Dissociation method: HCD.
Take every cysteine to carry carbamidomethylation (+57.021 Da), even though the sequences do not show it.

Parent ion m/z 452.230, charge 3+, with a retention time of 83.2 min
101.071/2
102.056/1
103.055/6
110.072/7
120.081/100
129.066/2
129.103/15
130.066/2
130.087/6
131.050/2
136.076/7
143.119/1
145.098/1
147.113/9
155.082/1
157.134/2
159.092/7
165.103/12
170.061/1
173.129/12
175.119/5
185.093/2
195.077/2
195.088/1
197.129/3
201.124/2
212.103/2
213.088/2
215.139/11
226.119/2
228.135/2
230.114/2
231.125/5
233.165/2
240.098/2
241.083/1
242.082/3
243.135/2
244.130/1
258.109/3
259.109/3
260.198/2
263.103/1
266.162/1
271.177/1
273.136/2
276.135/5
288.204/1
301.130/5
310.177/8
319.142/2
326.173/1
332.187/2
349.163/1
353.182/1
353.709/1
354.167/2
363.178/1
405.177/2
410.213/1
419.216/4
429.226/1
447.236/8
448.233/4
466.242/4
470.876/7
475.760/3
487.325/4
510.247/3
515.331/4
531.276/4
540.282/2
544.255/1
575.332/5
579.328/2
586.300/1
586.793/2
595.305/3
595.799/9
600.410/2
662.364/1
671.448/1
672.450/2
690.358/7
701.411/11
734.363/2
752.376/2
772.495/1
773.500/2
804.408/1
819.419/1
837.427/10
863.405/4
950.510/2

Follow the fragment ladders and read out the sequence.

The neutral mass is 1353.668 Da for the 3+ precursor at m/z 452.230.

y series, reading in from the C-terminus, initial value water plus a proton (19.018):
y1 147.113: +128.095 = K
y2 310.177: +163.064 = Y
y3 447.236: +137.059 = H
y4 575.332: +128.096 = K
y5 690.358: +115.026 = D
y6 837.427: +147.069 = F
y7 950.510: +113.083 = L/I
Between the last y ion and the whole peptide (MH+): 404.17 = residues not identified by this step

Reading the b ions from the N-terminus, with a proton (1.007) as the start:
b2 276.135: +275.128 = a gap that could be F + Q, or K + M(+15.99)
b3 405.177: +129.042 = E

These singly charged ions give only part of the sequence: [gap 275.128]ELFDKHYK. Mass does not tell L from I, so L stands for either.

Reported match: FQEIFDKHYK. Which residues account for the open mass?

275.128: FQ, 275.127 by calculation
Whole peptide: calculated 1353.672 Da, measured 1353.668.

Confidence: near certain, 99%
Explained peaks:
147.113 y1
310.177 y2
447.236 y3
575.332 y4
690.358 y5
837.427 y6
419.216 y6++
950.510 y7
475.760 y7++
540.282 y8++
276.135 b2
405.177 b3
129.103 y1-H2O
130.087 y1-NH3
429.226 y3-H2O
819.419 y6-H2O
410.213 y6-H2O++
531.276 y8-H2O++
595.305 y9-H2O++
595.799 y9-NH3++
259.109 b2-NH3
215.139 internal EI-CO
230.114 internal QE-CO
240.098 internal QE-H2O
243.135 internal EI
244.130 internal DK
258.109 internal QE
263.103 internal FD
266.162 internal KH
273.136 internal HY-CO
301.130 internal HY
544.255 internal DKHY
101.071 imm. Q
102.056 imm. E
110.072 imm. H
120.081 imm. F
136.076 imm. Y